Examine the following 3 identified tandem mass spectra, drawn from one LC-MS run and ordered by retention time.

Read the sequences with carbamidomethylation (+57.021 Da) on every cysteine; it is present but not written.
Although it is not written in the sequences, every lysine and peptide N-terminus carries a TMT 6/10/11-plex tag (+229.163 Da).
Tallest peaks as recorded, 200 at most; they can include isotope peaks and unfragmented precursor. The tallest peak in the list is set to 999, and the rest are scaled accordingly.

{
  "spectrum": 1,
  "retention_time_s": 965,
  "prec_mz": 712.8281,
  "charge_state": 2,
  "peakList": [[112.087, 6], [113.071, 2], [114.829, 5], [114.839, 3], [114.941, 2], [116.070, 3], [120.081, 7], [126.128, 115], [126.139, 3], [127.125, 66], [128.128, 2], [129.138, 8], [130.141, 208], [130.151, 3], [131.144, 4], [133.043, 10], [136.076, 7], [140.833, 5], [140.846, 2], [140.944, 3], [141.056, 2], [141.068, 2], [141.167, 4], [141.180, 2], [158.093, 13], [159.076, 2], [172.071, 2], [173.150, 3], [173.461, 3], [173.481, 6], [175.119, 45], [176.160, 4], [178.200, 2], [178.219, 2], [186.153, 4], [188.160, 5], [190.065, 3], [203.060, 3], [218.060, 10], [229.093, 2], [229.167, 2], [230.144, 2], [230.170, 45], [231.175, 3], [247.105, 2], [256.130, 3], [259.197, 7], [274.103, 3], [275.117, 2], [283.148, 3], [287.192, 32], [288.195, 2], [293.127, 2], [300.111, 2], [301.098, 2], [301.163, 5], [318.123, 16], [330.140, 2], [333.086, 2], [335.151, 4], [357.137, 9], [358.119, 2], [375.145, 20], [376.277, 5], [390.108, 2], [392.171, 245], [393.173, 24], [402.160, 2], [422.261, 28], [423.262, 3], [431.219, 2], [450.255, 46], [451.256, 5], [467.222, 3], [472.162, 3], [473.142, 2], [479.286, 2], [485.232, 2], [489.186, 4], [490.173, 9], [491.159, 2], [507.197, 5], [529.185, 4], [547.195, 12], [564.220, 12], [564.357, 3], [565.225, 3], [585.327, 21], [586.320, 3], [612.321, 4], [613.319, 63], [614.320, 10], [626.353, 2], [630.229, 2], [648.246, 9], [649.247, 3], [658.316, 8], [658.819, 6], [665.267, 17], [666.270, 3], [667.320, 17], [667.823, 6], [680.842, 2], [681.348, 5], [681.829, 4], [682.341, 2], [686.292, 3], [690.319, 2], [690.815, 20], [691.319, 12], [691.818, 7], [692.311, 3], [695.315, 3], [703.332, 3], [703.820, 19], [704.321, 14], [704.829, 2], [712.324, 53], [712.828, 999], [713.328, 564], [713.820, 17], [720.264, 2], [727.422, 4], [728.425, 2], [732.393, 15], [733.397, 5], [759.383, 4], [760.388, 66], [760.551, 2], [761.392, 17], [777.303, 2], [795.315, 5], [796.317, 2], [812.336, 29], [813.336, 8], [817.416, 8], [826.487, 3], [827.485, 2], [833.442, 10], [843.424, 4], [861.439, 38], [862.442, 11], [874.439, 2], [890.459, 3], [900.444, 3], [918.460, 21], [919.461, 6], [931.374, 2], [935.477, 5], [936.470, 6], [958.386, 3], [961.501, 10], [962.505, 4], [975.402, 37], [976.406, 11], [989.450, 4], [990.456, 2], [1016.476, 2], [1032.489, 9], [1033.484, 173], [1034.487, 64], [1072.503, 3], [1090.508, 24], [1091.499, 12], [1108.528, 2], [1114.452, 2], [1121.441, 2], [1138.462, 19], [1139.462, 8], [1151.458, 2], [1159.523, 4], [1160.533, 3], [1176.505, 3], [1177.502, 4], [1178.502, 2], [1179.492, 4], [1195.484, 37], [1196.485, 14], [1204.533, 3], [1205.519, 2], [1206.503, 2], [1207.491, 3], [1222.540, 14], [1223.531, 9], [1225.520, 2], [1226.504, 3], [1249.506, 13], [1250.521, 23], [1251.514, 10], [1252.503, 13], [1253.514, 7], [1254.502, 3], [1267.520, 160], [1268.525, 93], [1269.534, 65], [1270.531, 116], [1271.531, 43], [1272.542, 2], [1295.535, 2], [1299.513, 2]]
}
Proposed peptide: GYYFTGDGCR, probability 0.99
Mass error: +1.6 ppm | Matched intensity: 75% | Order not shown by the fragments: none
Annotated peaks: immonium R-NH3 = 112.087; immonium F = 120.081; tag reporter = 126.128; tag reporter = 127.125; tag reporter = 128.128; tag reporter = 129.138; tag reporter = 130.141; tag reporter = 131.144; immonium C(cam) = 133.043; immonium Y = 136.076; y1-NH3 = 158.093; int(TG) = 159.076; y1 = 175.119; int(GC-CO) = 190.065; int(GC) = 218.060; cleaved tag = 230.170; cleaved tag M+1 = 231.175; a1 = 259.197; y5-NH3++ = 274.103; b1 = 287.192; b1 M+1 = 288.195; y2-NH3 = 318.123; int(DGC) = 333.086; y2 = 335.151; y3-NH3 = 375.145; int(GDGC) = 390.108; y3 = 392.171; y3 M+1 = 393.173; a2 = 422.261; a2 M+1 = 423.262; b2 = 450.255; b2 M+1 = 451.256; y4-H2O = 489.186; y4-NH3 = 490.173; y4 = 507.197; y5-NH3 = 547.195; y5 = 564.220; y5 M+1 = 565.225; a3 = 585.327; b3 = 613.319; b3 M+1 = 614.320; y6-NH3 = 648.246; y6-NH3 M+1 = 649.247; y6 = 665.267; y6 M+1 = 666.270; prec-H2O++ = 703.820; prec-H2O++ M+1 = 704.321; prec++ = 712.828; prec++ M+1 = 713.328; a4 = 732.393; a4 M+1 = 733.397; b4 = 760.388; b4 M+1 = 761.392; y7-NH3 = 795.315; y7-NH3 M+1 = 796.317; y7 = 812.336; y7 M+1 = 813.336; a5 = 833.442; b5-H2O = 843.424; b5 = 861.439; b5 M+1 = 862.442; a6 = 890.459; b6-H2O = 900.444; b6 = 918.460; b6 M+1 = 919.461; y8 = 975.402; y8 M+1 = 976.406; b7 = 1033.484; b7 M+1 = 1034.487; b8-H2O = 1072.503; b8 = 1090.508; y9-NH3 = 1121.441; y9 = 1138.462; y9 M+1 = 1139.462

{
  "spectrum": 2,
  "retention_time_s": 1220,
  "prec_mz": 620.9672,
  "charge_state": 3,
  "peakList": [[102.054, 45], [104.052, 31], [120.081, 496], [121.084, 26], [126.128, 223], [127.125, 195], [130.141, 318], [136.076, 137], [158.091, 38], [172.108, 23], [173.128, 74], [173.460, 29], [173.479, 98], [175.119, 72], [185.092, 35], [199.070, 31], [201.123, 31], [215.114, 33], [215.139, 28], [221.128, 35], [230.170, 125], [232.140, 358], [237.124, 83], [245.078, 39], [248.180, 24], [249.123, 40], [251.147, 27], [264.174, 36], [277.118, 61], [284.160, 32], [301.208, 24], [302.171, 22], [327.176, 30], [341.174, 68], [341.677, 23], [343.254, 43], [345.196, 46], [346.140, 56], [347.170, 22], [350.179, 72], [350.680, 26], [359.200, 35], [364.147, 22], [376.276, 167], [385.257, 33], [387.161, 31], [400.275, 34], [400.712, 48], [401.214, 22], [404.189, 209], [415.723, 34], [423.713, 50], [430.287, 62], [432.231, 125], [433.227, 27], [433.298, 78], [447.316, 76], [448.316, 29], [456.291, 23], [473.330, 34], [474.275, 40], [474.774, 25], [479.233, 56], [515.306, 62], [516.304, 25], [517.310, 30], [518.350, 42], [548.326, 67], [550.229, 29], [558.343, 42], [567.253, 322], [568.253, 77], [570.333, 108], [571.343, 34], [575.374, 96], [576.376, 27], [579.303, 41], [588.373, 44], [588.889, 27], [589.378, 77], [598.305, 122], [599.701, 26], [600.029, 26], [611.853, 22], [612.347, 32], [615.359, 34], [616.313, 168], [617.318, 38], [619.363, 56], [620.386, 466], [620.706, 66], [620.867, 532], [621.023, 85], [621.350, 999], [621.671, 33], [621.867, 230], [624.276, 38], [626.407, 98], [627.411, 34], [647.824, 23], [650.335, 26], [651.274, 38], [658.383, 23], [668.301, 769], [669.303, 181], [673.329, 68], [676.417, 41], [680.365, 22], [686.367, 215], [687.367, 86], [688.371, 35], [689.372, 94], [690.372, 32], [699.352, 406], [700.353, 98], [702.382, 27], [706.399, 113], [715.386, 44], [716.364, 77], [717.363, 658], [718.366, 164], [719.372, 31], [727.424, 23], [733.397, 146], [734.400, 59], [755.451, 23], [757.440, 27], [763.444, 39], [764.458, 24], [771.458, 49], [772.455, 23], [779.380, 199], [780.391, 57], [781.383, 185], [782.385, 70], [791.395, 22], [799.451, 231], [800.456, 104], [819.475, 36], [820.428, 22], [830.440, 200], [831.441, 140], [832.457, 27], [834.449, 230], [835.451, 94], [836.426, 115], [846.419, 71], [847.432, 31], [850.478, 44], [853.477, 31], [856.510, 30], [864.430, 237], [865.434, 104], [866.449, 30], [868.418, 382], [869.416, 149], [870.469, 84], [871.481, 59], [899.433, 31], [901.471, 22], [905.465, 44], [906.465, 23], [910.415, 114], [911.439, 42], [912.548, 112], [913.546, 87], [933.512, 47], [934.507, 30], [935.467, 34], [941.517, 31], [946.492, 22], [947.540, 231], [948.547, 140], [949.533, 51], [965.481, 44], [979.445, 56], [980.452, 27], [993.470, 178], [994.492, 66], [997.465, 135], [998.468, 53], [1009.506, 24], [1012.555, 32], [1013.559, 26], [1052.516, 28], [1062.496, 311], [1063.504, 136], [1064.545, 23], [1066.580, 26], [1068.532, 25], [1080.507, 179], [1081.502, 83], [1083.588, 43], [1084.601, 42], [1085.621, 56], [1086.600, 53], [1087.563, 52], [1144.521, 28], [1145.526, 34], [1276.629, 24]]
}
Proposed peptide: DSPSTFESITYGDGR, probability 0.99
Mass error: +3.1 ppm | Matched intensity: 47% | Order not shown by the fragments: P3-S4
Annotated peaks: immonium E = 102.054; immonium F = 120.081; immonium F M+1 = 121.084; tag reporter = 126.128; tag reporter = 127.125; tag reporter = 130.141; immonium Y = 136.076; y1-NH3 = 158.091; int(SI-CO) = 173.128; y1 = 175.119; int(SP) = 185.092; int(SI) = 201.123; y2-NH3 = 215.114; int(IT) = 215.139; int(TF-CO) = 221.128; cleaved tag = 230.170; y2 = 232.140; int(TF) = 249.123; int(FE) = 277.118; int(SIT-H2O) = 284.160; int(SIT) = 302.171; b1 = 345.196; y3 = 347.170; y4-NH3 = 387.161; y4 = 404.189; b2 = 432.231; y5-NH3 = 550.229; y5 = 567.253; y5 M+1 = 568.253; b4-H2O = 598.305; b4 = 616.313; b4 M+1 = 617.318; y6-NH3 = 651.274; y6 = 668.301; y6 M+1 = 669.303; a5 = 689.372; a5 M+1 = 690.372; b5-H2O = 699.352; b5-H2O M+1 = 700.353; b5 = 717.363; b5 M+1 = 718.366; b5 M+2 = 719.372; y7 = 781.383; y7 M+1 = 782.385; b6-H2O = 846.419; b6 = 864.430; b6 M+1 = 865.434; y8 = 868.418; y8 M+1 = 869.416; a7 = 965.481; y9-H2O = 979.445; y9-H2O M+1 = 980.452; b7 = 993.470; y9 = 997.465; y9 M+1 = 998.468; a8 = 1052.516; b8-H2O = 1062.496; b8-H2O M+1 = 1063.504; b8 = 1080.507; b8 M+1 = 1081.502; y10 = 1144.521; y10 M+1 = 1145.526; b10-H2O = 1276.629

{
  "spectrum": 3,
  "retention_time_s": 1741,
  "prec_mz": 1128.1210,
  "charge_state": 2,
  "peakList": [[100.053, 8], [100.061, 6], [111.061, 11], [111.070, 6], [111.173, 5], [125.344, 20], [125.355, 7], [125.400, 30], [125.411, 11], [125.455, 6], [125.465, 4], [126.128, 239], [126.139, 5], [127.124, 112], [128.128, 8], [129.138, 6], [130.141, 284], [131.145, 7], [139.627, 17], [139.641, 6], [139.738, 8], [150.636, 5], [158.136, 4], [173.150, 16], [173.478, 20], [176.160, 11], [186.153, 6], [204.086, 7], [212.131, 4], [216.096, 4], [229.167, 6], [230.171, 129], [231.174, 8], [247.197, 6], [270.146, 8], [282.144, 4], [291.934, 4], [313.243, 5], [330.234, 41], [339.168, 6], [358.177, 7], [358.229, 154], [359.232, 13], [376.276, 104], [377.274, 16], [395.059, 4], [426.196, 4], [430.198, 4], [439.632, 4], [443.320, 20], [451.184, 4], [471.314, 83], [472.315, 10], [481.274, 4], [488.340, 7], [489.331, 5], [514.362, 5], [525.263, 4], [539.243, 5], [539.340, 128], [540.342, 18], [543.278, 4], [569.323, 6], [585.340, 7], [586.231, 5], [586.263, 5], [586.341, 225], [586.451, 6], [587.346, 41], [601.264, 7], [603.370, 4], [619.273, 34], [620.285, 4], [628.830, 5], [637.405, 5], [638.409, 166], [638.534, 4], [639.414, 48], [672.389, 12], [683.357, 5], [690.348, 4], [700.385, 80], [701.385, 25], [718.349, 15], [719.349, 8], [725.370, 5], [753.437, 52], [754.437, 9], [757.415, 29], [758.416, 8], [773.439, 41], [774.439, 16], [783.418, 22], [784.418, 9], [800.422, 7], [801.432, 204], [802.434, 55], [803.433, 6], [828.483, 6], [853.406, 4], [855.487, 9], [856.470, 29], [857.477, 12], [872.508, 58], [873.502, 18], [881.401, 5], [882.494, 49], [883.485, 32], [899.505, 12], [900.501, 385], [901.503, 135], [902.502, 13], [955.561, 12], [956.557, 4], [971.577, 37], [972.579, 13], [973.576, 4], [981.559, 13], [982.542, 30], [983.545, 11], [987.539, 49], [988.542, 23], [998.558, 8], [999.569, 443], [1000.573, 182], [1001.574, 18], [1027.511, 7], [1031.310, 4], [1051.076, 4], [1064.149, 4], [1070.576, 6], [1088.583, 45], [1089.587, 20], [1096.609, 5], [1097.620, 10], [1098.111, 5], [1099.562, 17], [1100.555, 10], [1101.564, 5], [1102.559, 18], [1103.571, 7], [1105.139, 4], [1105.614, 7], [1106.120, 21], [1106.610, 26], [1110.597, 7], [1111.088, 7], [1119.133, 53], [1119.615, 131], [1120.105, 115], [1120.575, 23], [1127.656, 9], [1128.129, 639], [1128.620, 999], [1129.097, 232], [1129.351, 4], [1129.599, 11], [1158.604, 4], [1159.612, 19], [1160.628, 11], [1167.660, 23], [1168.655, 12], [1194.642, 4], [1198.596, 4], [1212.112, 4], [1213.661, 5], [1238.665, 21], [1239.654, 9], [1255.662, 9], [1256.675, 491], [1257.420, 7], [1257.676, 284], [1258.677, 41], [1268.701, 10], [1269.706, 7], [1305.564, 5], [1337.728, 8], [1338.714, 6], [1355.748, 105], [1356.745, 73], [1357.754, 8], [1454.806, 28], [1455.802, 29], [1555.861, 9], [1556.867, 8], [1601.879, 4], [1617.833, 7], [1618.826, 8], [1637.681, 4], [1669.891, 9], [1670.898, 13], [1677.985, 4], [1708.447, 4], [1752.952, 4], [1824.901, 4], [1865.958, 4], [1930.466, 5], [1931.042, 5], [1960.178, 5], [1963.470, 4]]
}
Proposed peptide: QIDNTVVPATSFDVYK, probability 0.99
Mass error: +1.0 ppm | Matched intensity: 72% | Order not shown by the fragments: none
Annotated peaks: tag reporter = 126.128; tag reporter = 127.124; tag reporter = 128.128; tag reporter = 129.138; tag reporter = 130.141; tag reporter = 131.145; int(NT) = 216.096; cleaved tag = 230.171; cleaved tag M+1 = 231.174; int(PAT) = 270.146; a1 = 330.234; b1 = 358.229; b1 M+1 = 359.232; y1 = 376.276; a2 = 443.320; int(TSFD) = 451.184; b2 = 471.314; b2 M+1 = 472.315; y2 = 539.340; y2 M+1 = 540.342; b3 = 586.341; b3 M+1 = 587.346; int(PATSFD) = 619.273; y3 = 638.409; y3 M+1 = 639.414; a4 = 672.389; b4-NH3 = 683.357; b4 = 700.385; b4 M+1 = 701.385; y4 = 753.437; y4 M+1 = 754.437; a5 = 773.439; a5 M+1 = 774.439; b5-H2O = 783.418; b5-H2O M+1 = 784.418; b5 = 801.432; b5 M+1 = 802.434; b5 M+2 = 803.433; a6 = 872.508; b6-H2O = 882.494; b6 = 900.501; b6 M+1 = 901.503; b6 M+2 = 902.502; a7 = 971.577; a7 M+1 = 972.579; a7 M+2 = 973.576; b7-H2O = 981.559; b7-NH3 = 982.542; b7-NH3 M+1 = 983.545; y6 = 987.539; y6 M+1 = 988.542; b7 = 999.569; b7 M+1 = 1000.573; b7 M+2 = 1001.574; y7-H2O = 1070.576; y7 = 1088.583; y7 M+1 = 1089.587; prec-NH3++ = 1119.615; prec++ = 1128.129; y8 = 1159.612; b9 = 1167.660; b9 M+1 = 1168.655; y9-H2O = 1238.665; y9 = 1256.675; y9 M+1 = 1257.676; y9 M+2 = 1258.677; b10 = 1268.701; b10 M+1 = 1269.706; b11-H2O = 1337.728; b11-NH3 = 1338.714; b11 = 1355.748; b11 M+1 = 1356.745; b11 M+2 = 1357.754; y11 = 1454.806; y11 M+1 = 1455.802; y12 = 1555.861; y12 M+1 = 1556.867; b13 = 1617.833; b13 M+1 = 1618.826; y13 = 1669.891; y13 M+1 = 1670.898

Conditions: The material is from Chlamydomonas reinhardtii. Experimental condition: material: extracellular vesicles from culture medium. Cleavage enzyme: trypsin. Peptides were fragmented with HCD and the spectra were recorded on Orbitrap Fusion.